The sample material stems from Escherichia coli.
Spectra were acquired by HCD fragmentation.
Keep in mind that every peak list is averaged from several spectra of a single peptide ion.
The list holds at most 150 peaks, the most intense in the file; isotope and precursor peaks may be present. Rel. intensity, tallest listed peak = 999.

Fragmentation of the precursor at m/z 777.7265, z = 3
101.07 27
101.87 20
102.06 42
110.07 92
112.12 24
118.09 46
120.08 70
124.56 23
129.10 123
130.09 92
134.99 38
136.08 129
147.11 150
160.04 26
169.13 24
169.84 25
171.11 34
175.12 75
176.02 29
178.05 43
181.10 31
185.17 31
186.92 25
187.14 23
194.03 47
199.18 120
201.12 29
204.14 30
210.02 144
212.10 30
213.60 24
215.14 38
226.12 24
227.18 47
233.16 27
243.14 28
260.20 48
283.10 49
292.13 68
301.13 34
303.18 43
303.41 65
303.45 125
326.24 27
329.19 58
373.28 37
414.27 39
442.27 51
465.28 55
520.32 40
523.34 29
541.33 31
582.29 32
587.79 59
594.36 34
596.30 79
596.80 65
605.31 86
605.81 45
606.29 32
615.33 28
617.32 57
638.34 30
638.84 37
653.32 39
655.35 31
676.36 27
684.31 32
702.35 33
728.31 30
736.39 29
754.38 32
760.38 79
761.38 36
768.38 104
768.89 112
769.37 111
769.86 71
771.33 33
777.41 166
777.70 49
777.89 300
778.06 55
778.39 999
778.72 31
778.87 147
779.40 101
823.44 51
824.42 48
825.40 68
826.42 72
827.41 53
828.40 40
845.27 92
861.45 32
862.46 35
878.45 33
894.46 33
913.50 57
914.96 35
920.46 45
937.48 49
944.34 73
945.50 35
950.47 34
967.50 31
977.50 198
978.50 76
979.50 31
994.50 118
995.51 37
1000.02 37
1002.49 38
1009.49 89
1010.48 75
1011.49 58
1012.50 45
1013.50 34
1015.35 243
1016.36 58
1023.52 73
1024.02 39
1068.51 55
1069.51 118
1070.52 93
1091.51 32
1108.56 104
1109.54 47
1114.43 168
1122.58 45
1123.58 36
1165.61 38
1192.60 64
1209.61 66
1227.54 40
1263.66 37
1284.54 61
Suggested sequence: IITHPNFNGNTL(+31.99)DNDIM(+15.99)LIK
Chance of being right: 99%
Calculated mass: 2330.1576 Da
Explained intensity: 26%
Cleavages seen: 16 of 19
Peak labels:
- 110.07: imm H
- 120.08: imm F
- 129.10: y1-H2O
- 130.09: y1-NH3
- 147.11: y1
- 187.14: y3++
- 199.18: a2
- 227.18: b2
- 260.20: y2
- 373.28: y3
- 465.28: b4
- 520.32: y4
- 596.30: b11-H2O++
- 596.80: b11-NH3++
- 605.31: b11++
- 605.81: b11++ 13C
- 702.35: y18+++
- 823.44: b7
- 828.40: y14++
- 862.46: y7
- 913.50: y8-CH4SO
- 920.46: b8-NH3
- 937.48: b8
- 977.50: y8
- 978.50: y8 13C
- 979.50: y8 13C2
- 994.50: b9
- 995.51: b9 13C
- 1002.49: y17++
- 1091.51: b10-NH3
- 1108.56: b10
- 1109.54: y19++
- 1122.58: y9
- 1123.58: y9 13C
- 1192.60: b11-NH3
- 1209.61: b11